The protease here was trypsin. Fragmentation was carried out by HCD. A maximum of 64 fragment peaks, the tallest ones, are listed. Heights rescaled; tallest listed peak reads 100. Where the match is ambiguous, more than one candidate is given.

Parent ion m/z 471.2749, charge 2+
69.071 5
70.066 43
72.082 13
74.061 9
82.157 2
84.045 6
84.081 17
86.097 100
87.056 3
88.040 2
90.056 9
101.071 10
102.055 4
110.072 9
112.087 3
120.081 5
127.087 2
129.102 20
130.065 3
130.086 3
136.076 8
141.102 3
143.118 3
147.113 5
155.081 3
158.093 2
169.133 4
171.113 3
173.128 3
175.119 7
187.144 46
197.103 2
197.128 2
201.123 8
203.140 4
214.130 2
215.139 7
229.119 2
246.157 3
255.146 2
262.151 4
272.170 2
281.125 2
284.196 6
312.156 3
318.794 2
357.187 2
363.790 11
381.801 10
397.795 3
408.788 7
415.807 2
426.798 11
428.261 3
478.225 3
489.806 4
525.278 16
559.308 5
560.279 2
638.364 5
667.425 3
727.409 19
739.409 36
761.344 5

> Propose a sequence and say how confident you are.
TLGRPVDIA (fairly high)

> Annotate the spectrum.
y1: 90.056
y2: 203.140
y7: 727.409
b2: 215.139
b4: 428.261
b7: 739.409
b2-18: 197.128
a1: 74.061
a2: 187.144
internal-LG-28: 143.118
internal-LG: 171.113
internal-DI-28: 201.123
internal-GR: 214.130
internal-DI: 229.119
internal-PVD: 312.156
Imm-P: 70.066
Imm-V: 72.082
Imm-L/I: 86.097
Imm-D: 88.040
Imm-R-17: 112.087

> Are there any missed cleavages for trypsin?
None.